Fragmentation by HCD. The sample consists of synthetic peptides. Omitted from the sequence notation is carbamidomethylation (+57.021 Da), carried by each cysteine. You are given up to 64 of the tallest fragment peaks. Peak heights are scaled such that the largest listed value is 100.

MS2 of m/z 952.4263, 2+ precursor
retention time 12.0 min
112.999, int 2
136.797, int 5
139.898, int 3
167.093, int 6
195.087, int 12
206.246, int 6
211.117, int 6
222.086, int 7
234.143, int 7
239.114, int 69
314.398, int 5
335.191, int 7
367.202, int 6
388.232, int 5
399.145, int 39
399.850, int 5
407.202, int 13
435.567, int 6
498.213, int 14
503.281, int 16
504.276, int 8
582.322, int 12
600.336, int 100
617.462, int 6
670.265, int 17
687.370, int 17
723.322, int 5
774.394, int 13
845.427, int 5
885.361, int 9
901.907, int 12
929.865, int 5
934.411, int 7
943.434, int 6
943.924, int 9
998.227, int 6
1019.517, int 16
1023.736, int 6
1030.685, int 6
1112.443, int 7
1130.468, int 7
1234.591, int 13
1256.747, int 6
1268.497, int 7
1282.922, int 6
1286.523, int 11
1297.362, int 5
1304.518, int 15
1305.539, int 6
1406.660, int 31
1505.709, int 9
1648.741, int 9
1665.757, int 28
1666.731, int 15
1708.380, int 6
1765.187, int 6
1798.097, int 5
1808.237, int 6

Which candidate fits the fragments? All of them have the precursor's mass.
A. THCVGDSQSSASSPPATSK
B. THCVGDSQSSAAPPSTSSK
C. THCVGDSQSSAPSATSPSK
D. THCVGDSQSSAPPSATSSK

Option A: THCVGDSQSSASSPPATSK. Matched b and y fragment ions: 20 for A, 15 for B, 15 for C and 15 for D.

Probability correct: 99%
Annotated peaks:
mz,ion
211.117,a2
234.143,y2
239.114,b2
335.191,y3
399.145,b3
498.213,b4
503.281,y5
582.322,y6-H2O
600.336,y6
670.265,b6
687.370,y7
774.394,y8
845.427,y9
885.361,b8
901.907,y18++
943.434,prec-H2O++
943.924,prec-NH3++
1019.517,y11
1112.443,b11-H2O
1130.468,b11
1234.591,y13
1286.523,b13-H2O
1304.518,b13
1406.660,y15
1505.709,y16
1648.741,y17-NH3
1665.757,y17